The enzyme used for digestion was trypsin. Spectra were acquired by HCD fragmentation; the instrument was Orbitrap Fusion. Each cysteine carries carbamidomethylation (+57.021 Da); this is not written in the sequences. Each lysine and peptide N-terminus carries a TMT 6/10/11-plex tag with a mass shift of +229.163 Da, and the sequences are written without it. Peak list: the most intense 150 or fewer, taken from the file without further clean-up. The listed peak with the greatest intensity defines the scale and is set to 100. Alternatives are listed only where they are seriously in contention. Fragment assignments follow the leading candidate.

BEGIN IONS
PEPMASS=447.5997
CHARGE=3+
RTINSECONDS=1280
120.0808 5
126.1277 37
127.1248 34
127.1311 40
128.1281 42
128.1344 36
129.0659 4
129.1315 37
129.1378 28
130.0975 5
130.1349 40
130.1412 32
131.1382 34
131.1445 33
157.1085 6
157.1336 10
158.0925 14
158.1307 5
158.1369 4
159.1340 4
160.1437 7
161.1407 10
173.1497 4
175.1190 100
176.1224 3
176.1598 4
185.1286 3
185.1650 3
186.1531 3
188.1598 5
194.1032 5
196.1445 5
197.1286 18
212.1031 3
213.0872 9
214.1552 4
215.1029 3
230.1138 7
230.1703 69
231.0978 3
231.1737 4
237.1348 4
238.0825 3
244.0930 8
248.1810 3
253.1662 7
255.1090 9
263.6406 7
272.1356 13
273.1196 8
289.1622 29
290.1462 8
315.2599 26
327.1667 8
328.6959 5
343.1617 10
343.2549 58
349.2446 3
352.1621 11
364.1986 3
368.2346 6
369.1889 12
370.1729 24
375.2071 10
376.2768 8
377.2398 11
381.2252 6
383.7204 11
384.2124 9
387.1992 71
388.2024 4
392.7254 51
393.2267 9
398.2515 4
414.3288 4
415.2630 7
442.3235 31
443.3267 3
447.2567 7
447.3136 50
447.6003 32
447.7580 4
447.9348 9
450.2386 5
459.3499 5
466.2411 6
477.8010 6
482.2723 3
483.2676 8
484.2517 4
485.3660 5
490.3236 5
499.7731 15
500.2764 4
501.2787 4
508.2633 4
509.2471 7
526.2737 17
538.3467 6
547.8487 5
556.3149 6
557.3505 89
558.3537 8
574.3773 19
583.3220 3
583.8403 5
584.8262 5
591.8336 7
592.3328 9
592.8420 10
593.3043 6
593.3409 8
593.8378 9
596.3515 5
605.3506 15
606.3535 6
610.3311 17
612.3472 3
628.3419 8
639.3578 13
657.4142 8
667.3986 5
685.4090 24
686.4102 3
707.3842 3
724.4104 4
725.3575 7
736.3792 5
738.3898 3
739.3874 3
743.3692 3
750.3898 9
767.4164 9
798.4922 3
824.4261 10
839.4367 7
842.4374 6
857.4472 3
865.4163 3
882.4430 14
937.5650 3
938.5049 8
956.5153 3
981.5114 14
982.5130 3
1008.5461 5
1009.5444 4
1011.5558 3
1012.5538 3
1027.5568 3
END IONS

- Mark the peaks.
  175.12 = y1; 290.15 = y2; 387.20 = y3; 194.10 = y3^2+; 328.70 = y5^2+; 392.73 = y6^2+; 450.24 = y7^2+; 499.77 = y8^2+; 343.25 = b1; 442.32 = b2; 557.35 = b3; 685.41 = b4; 798.49 = b5; 477.80 = b6^2+; 583.84 = b8^2+; 157.11 = y1-H2O; 158.09 = y1-NH3; 272.14 = y2-H2O; 273.12 = y2-NH3; 369.19 = y3-H2O; 370.17 = y3-NH3; 526.27 = y4-NH3; 263.64 = y4-NH3^2+; 639.36 = y5-NH3; 767.42 = y6-NH3; 383.72 = y6-H2O^2+; 384.21 = y6-NH3^2+; 882.44 = y7-NH3; 981.51 = y8-NH3; 667.40 = b4-H2O; 937.57 = b6-NH3; 315.26 = a1; 414.33 = a2; 657.41 = a4; 447.60 = precursor^3+; 213.09 = int PD; 215.10 = int VD; 244.09 = int DQ; 343.16 = int VDQ; 398.25 = int QIR; 482.27 = int IRPD; 230.17 = cleaved tag; 126.13 = reporter; 127.12 = reporter; 127.13 = reporter; 128.13 = reporter; 128.13 = reporter; 129.13 = reporter; 129.14 = reporter; 130.13 = reporter; 130.14 = reporter; 131.14 = reporter; 131.14 = reporter; 176.12 = y1 iso1; 231.17 = cleaved tag iso1; 388.20 = y3 iso1; 393.23 = y6^2+ iso1; 443.33 = b2 iso1; 447.93 = precursor^3+ iso1; 500.28 = y8^2+ iso1; 558.35 = b3 iso1; 686.41 = b4 iso1; 982.51 = y8-NH3 iso1

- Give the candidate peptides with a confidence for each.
  IVDQIRPDR 0.99

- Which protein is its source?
  RNA helicase (Ddx17, A6HSS3), residues 263 to 271; number of other genes with the same peptide: 1.

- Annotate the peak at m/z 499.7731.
  It is y8^2+ at m/z 499.7731: the last 8 residues (VDQIRPDR), charge 2+.

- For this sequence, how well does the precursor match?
  With a calculated m/z of 447.5998, the error comes to -0.2 ppm.

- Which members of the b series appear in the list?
  b1, b2, b3, b4, b5, b6 and b8.